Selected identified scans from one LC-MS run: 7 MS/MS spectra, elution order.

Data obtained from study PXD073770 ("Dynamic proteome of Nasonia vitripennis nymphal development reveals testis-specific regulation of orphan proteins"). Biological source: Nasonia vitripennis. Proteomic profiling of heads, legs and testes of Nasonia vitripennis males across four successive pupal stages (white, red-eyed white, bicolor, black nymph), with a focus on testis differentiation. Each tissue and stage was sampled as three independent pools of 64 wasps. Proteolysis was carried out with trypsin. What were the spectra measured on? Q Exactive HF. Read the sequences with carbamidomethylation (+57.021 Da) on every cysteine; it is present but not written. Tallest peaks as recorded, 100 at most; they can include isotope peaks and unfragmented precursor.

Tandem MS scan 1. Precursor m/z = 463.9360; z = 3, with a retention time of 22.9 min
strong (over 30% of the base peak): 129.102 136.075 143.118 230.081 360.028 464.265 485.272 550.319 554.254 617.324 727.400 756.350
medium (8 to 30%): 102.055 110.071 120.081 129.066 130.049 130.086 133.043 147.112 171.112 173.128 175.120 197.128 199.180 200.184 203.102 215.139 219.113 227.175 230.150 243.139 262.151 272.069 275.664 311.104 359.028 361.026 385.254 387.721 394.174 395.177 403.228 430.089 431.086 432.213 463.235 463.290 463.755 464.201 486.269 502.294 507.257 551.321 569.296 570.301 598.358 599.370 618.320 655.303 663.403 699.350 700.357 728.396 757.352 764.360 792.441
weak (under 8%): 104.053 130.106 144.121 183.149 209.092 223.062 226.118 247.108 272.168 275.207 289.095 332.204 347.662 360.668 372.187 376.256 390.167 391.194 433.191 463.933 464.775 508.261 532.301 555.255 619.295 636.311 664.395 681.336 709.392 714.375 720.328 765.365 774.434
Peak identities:
- 147.112: y1 +K
- 275.207: y2 +K
- 376.256: y3 +T
- 550.319: y5 +SS
- 275.664: y5++
- 663.403: y6 +I
- 332.204: y6++
- 792.441: y7 +E
- 372.187: b3 +NKE
- 485.272: b4 +L
- 243.139: b4++
- 598.358: b5 +L
- 727.400: b6 +E
- 129.102: y1-H2O
- 130.086: y1-NH3
- 532.301: y5-H2O
- 774.434: y7-H2O
- 387.721: y7-H2O++
- 226.118: b2-NH3
- 709.392: b6-H2O
- 463.933: prec+++
- 102.055: immonium E
- 130.106: y1-H2O 13C
- 551.321: y5 13C
- 728.396: b6 13C
Interpretation: NKELLEISSTKK
ID confidence: high, 99%
Probable second peptide in the scan: GITTYESR (2+, m/z 463.73): b2 171.112, y1 175.120, y2 262.151, y3 391.194, y4 554.254, y5 655.303, y6 756.350

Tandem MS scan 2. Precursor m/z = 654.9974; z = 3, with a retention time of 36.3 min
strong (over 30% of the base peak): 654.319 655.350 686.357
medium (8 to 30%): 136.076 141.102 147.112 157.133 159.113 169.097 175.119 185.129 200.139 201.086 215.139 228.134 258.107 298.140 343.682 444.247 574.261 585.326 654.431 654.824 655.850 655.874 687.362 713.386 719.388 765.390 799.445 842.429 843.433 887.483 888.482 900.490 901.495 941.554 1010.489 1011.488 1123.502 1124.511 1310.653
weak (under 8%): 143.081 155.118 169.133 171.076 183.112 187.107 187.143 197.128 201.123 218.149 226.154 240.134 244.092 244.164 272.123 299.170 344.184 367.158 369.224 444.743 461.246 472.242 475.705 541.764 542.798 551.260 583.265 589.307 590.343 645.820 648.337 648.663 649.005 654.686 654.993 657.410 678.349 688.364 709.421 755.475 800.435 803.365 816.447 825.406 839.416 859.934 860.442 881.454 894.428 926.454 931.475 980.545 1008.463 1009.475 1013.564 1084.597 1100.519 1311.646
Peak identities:
- 175.119: y1 +R
- 461.246: y4 +QAS
- 589.307: y5 +Q
- 686.357: y6 +P
- 343.682: y6++
- 799.445: y7 +I
- 900.490: y8 +T
- 1013.564: y9 +I
- 185.129: b2 +AL
- 803.365: b7
- 475.705: b8++ +M[Oxidation]
- 574.261: b10-NH3++
- 157.133: a2
- 654.993: prec+++
- 344.184: y6++ 13C
- 687.362: y6 13C
- 688.364: y6 13C2
- 901.495: y8 13C
Interpretation: ALDNKM[Oxidation]NM[Oxidation]ITIPQQASR
ID confidence: high, 99%

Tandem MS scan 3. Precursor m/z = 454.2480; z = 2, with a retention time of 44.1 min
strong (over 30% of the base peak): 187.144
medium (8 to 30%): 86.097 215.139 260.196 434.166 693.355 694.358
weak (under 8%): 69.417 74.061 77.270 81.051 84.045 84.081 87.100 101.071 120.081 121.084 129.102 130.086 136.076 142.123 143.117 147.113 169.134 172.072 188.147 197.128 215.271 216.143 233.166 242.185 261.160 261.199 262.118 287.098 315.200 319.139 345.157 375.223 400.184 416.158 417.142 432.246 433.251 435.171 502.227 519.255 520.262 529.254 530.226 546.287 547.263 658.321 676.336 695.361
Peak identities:
- 147.113: y1 +K
- 260.196: y2 +I
- 375.223: y3 +D
- 432.246: y4 +G
- 546.287: y5 +N
- 693.355: y6 +F
- 215.139: b2 +TI
- 129.102: y1-H2O
- 130.086: y1-NH3
- 242.185: y2-H2O
- 676.336: y6-NH3
- 197.128: b2-H2O
- 74.061: a1
- 187.144: a2
- 172.072: int NG
- 233.166: int IF-CO
- 261.160: int IF
- 262.118: int FN
- 287.098: int NGD
- 319.139: int FNG
- 400.184: int NGDI
- 434.166: int FNGD
- 84.081: immonium K-NH3
- 86.097: immonium L/I
- 120.081: immonium F
- 87.100: immonium L/I 13C
- 121.084: immonium F 13C
- 188.147: a2 13C
- 216.143: b2 13C
- 261.199: y2 13C
- 433.251: y4 13C
- 435.171: int FNGD 13C
- 694.358: y6 13C
- 695.361: y6 13C2
Interpretation: TIFNGDIK
ID confidence: high, 99%

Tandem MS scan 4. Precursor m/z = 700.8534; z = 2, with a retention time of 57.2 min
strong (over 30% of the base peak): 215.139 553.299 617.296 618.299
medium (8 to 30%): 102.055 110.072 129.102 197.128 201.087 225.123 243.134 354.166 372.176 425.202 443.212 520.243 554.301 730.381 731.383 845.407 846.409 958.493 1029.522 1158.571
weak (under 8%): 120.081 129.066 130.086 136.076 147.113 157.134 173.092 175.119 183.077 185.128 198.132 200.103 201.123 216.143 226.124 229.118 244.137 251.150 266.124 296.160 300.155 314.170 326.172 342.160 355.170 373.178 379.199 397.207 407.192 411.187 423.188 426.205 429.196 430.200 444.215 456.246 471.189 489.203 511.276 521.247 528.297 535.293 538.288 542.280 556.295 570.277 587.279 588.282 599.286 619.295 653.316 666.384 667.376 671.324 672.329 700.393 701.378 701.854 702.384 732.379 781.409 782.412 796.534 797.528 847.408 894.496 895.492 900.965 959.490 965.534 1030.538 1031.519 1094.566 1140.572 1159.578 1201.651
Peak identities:
- 147.113: y1 +K
- 423.188: y3 +M[Oxidation]E
- 520.243: y4 +P
- 617.296: y5 +P
- 730.381: y6 +L
- 845.407: y7 +D
- 958.493: y8 +L
- 1029.522: y9 +A
- 1158.571: y10 +E
- 243.134: b2 +EI
- 372.176: b3 +E
- 443.212: b4 +A
- 556.295: b5 +L
- 671.324: b6 +D
- 129.102: y1-H2O
- 130.086: y1-NH3
- 456.246: y4-CH4SO
- 553.299: y5-CH4SO
- 599.286: y5-H2O
- 666.384: y6-CH4SO
- 781.409: y7-CH4SO
- 894.496: y8-CH4SO
- 965.534: y9-CH4SO
- 1094.566: y10-CH4SO
- 225.123: b2-H2O
- 354.166: b3-H2O
- 425.202: b4-H2O
- 538.288: b5-H2O
- 653.316: b6-H2O
- 102.055: a1
- 215.139: a2
- 157.134: int AL-CO
- 173.092: int EA-CO
- 183.077: int EA-H2O
- 185.128: int AL
- 201.087: int EA
- 201.123: int LD-CO
- 229.118: int LD
- 296.160: int IEA-H2O
- 300.155: int ALD
- 314.170: int IEA
- 326.172: int DLP
- 429.196: int EALD
- 471.189: int PPM[Oxidation]E
- 216.143: a2 13C
- 226.124: b2-H2O 13C
- 244.137: b2 13C
- 355.170: b3-H2O 13C
- 373.178: b3 13C
- 426.205: b4-H2O 13C
- 430.200: int EALD 13C
- 444.215: b4 13C
- 521.247: y4 13C
- 554.301: y5-CH4SO 13C
- 618.299: y5 13C
- 672.329: b6 13C
- 731.383: y6 13C
- 782.412: y7-CH4SO 13C
- 846.409: y7 13C
- 847.408: y7 13C2
- 895.492: y8-CH4SO 13C
- 959.490: y8 13C
- 1159.578: y10 13C
Interpretation: EIEALDLPPM[Oxidation]EK
ID confidence: high, 99%

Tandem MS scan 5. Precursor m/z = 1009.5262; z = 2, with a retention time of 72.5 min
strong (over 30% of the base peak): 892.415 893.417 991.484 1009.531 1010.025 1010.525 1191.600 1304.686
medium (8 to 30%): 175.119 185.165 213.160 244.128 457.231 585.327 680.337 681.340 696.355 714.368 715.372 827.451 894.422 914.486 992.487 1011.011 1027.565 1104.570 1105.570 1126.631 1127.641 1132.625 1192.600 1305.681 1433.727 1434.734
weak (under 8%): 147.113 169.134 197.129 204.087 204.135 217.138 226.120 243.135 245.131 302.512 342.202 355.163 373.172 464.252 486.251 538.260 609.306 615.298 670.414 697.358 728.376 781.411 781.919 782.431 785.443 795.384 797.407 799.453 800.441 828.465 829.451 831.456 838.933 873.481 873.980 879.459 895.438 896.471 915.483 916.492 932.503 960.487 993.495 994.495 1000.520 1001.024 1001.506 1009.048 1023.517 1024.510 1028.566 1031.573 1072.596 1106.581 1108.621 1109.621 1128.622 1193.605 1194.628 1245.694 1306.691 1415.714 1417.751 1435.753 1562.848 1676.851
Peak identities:
- 175.119: y1 +R
- 538.260: y4 +TFD
- 609.306: y5 +A
- 680.337: y6 +A
- 892.415: y8 +PD
- 991.484: y9 +V
- 1104.570: y10 +L
- 1191.600: y11 +S
- 1304.686: y12 +L
- 1433.727: y13 +E
- 781.411: y14++ +K
- 1676.851: y15 +D
- 838.933: y15++
- 213.160: b2 +VL
- 342.202: b3 +E
- 457.231: b4 +D
- 585.327: b5 +K
- 714.368: b6 +E
- 827.451: b7 +L
- 914.486: b8 +S
- 1027.565: b9 +L
- 1126.631: b10 +V
- 1415.714: y13-H2O
- 696.355: b6-H2O
- 896.471: b8-H2O
- 1108.621: b10-H2O
- 185.165: a2
- 799.453: a7
- 1000.520: prec-H2O++
- 1009.531: prec++
- 169.134: int VP-CO
- 197.129: int VP
- 243.135: int LE
- 244.128: int DK
- 355.163: int PDAA
- 373.172: int EDK
- 681.340: y6 13C
- 697.358: b6-H2O 13C
- 715.372: b6 13C
- 781.919: y14++ 13C
- 893.417: y8 13C
- 894.422: y8 13C2
- 915.483: b8 13C
- 916.492: b8 13C2
- 992.487: y9 13C
- 993.495: y9 13C2
- 994.495: y9 13C3
- 1001.024: prec-H2O++ 13C
- 1010.025: prec++ 13C
- 1010.525: prec++ 13C2
- 1028.566: b9 13C
- 1105.570: y10 13C
- 1106.581: y10 13C2
- 1109.621: b10-H2O 13C
- 1127.641: b10 13C
- 1192.600: y11 13C
- 1193.605: y11 13C2
- 1305.681: y12 13C
- 1306.691: y12 13C2
- 1434.734: y13 13C
Interpretation: VLEDKELSLVPDAATFDR
ID confidence: high, 99%

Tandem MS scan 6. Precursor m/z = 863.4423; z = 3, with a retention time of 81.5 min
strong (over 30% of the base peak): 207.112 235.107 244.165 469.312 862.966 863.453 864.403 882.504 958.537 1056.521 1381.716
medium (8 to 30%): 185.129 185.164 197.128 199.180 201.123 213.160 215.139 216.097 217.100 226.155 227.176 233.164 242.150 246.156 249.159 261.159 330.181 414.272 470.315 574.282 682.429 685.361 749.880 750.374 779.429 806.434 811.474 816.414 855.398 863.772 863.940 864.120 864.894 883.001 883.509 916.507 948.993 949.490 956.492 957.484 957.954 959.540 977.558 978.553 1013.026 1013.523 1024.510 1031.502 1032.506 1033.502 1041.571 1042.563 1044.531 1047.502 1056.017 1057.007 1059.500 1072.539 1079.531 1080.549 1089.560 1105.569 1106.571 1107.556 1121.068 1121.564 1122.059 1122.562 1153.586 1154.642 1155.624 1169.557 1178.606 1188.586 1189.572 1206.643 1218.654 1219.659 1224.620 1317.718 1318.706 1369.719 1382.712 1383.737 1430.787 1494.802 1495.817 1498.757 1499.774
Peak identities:
- 244.165: y2 +PK
- 469.312: y4 +PK
- 682.429: y6 +NV
- 811.474: y7 +E
- 958.537: y8 +F
- 1105.569: y9 +M[Oxidation]
- 1218.654: y10 +L
- 1381.716: y11 +Y
- 1494.802: y12 +L
- 1013.026: y17++
- 1121.068: y19++ +SE
- 235.107: b2 +FS
- 226.155: y2-H2O
- 1041.571: y9-CH4SO
- 1317.718: y11-CH4SO
- 217.100: b2-H2O
- 330.181: b3-H2O
- 1189.572: b11-H2O
- 207.112: a2
- 470.315: y4 13C
- 959.540: y8 13C
- 1013.523: y17++ 13C
- 1106.571: y9 13C
- 1121.564: y19++ 13C
- 1122.059: y19++ 13C2
- 1122.562: y19++ 13C3
- 1219.659: y10 13C
- 1382.712: y11 13C
- 1495.817: y12 13C
Interpretation: FSLSENSESLLYLM[Oxidation]FENVPKPK
ID confidence: fairly high, 90%

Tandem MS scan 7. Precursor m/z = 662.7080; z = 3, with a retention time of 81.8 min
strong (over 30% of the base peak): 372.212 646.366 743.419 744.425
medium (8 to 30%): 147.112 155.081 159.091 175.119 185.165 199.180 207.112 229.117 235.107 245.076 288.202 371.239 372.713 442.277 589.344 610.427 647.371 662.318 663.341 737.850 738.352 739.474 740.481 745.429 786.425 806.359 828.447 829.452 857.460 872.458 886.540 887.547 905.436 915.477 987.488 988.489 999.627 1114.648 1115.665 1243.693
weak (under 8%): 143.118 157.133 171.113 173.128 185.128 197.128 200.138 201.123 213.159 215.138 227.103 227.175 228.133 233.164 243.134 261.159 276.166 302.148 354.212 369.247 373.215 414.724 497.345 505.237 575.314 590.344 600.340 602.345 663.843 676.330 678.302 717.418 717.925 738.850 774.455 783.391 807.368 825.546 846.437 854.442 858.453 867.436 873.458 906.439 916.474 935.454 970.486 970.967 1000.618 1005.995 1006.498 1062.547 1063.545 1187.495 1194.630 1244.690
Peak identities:
- 175.119: y1 +R
- 371.239: y3 +PV
- 442.277: y4 +A
- 589.344: y5 +F
- 646.366: y6 +G
- 743.419: y7 +P
- 372.212: y7++
- 872.458: y8 +E
- 987.488: y9 +D
- 497.345: b5
- 610.427: b6 +L
- 739.474: b7 +E
- 886.540: b8 +F
- 999.627: b9 +I
- 1114.648: b10 +D
- 1243.693: b11 +E
- 354.212: y3-NH3
- 143.118: int LG-CO
- 155.081: int PG
- 171.113: int LG
- 185.165: int VL-CO
- 197.128: int PV
- 201.123: int ID-CO
- 213.159: int VL
- 215.138: int LE-CO
- 227.103: int EP
- 229.117: int ID
- 233.164: int FI-CO
- 243.134: int LE
- 245.076: int DE
- 261.159: int FI
- 302.148: int PGF
- 369.247: int LGVV
- 372.713: y7++ 13C
- 373.215: y7++ 13C2
- 590.344: y5 13C
- 647.371: y6 13C
- 740.481: b7 13C
- 744.425: y7 13C
- 745.429: y7 13C2
- 873.458: y8 13C
- 887.547: b8 13C
- 988.489: y9 13C
- 1244.690: b11 13C
Interpretation: KLGVVLEFIDEPGFAPVR
ID confidence: high, 99%